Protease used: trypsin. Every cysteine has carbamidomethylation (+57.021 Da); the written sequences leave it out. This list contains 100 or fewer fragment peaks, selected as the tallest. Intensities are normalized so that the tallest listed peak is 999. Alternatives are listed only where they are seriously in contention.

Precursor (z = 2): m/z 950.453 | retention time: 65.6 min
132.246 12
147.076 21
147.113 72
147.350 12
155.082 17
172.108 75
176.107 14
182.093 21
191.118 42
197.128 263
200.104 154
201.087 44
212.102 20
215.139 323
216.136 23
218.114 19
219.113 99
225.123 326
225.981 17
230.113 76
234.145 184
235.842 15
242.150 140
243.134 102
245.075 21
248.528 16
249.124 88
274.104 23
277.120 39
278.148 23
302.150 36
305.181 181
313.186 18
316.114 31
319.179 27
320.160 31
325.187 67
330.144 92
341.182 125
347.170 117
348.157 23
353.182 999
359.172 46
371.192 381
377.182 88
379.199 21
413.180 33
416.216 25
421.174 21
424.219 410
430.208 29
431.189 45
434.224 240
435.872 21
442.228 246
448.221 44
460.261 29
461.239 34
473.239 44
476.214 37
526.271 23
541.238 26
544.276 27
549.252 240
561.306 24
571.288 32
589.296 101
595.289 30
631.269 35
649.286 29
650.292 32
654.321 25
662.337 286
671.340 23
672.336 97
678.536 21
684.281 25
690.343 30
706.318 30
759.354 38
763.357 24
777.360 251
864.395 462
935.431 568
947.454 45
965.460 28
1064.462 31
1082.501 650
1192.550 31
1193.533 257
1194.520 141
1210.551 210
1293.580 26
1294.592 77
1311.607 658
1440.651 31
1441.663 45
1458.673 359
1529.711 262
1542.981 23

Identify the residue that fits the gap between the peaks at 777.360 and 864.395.
The separation is 87.035, consistent with serine (S) at residue mass 87.032.

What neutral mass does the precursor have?
1898.891 Da, obtained as 2 × (m/z − 1.00728).

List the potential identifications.
ELQAFTQFASDLDEASK (confidence 0.99)

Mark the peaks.
* 147.113 = y1
* 172.108 = QA-CO internal
* 191.118 = AF-CO internal
* 200.104 = QA internal
* 201.087 = EA internal
* 212.102 = TQ-H2O internal
* 215.139 = a2
* 216.136 = y2-H2O
* 219.113 = AF internal
* 225.123 = b2-H2O
* 230.113 = TQ internal
* 234.145 = y2
* 242.150 = LQ internal
* 243.134 = b2
* 245.075 = DE internal
* 249.124 = FT internal
* 274.104 = ASD internal
* 302.150 = AFT-H2O internal
* 305.181 = y3
* 313.186 = LQA internal
* 316.114 = DEA internal
* 320.160 = AFT internal
* 347.170 = QAF internal
* 353.182 = b3-H2O
* 359.172 = FTQ-H2O internal
* 371.192 = b3
* 377.182 = FTQ internal
* 416.216 = y4-H2O
* 421.174 = FASD internal
* 424.219 = b4-H2O
* 434.224 = y4
* 442.228 = b4
* 448.221 = QAFT internal
* 549.252 = y5
* 561.306 = a5
* 571.288 = b5-H2O
* 589.296 = b5
* 662.337 = y6
* 672.336 = b6-H2O
* 690.343 = b6
* 759.354 = y7-H2O
* 777.360 = y7
* 864.395 = y8
* 935.431 = y9
* 947.454 = b8-H2O
* 1082.501 = y10
* 1192.550 = y11-H2O
* 1193.533 = y11-NH3
* 1210.551 = y11
* 1294.592 = y12-NH3
* 1311.607 = y12
* 1440.651 = y13-H2O
* 1441.663 = y13-NH3
* 1458.673 = y13
* 1529.711 = y14

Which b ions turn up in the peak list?
b2, b3, b4, b5 and b6.